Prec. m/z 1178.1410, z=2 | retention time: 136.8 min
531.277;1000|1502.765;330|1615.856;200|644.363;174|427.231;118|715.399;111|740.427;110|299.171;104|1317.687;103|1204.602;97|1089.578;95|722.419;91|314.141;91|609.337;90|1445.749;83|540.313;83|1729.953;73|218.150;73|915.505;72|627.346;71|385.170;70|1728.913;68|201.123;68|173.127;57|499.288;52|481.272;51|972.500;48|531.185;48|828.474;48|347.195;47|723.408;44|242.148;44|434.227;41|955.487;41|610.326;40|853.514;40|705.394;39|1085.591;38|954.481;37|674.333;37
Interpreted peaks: 218.15 y2 +AK; 347.20 y3 +E; 434.23 y4 +S; 531.28 y5 +P; 644.36 y6 +L; 715.40 y7 +A; 828.47 y8 +L; 915.51 y9 +S; 1089.58 y11 +SS; 1204.60 y12 +D; 1317.69 y13 +L; 1445.75 y14 +Q; 1502.77 y15 +G; 1615.86 y16 +L; 201.12 b2 +TV; 499.29 b5 +LGQ; 627.35 b6 +Q; 740.43 b7 +I; 853.51 b8 +L; 481.27 b5-H2O; 609.34 b6-H2O; 610.33 b6-NH3; 722.42 b7-H2O; 723.41 b7-NH3; 173.13 a2; 242.15 internal-QI; 299.17 internal-LGQ; 385.17 internal-PSEA; 427.23 internal-LGQQ
Possible peptides:
1. TVLGQQILGQLDSSSLALPSEAK 0.99
PTMs: none
Elemental formula: C102H175N27O36
Error: -0.8 ppm
Intensity explained: 85%
Bond coverage: 17 of 22
Measured neutral mass: 2354.267 Da
Residues the ladder does not order: T1-V2, L3-Q5, A22-K23

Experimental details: Organism of origin: Homo sapiens. The protease used was trypsin. The mass spectrometer was Orbitrap Fusion Lumos.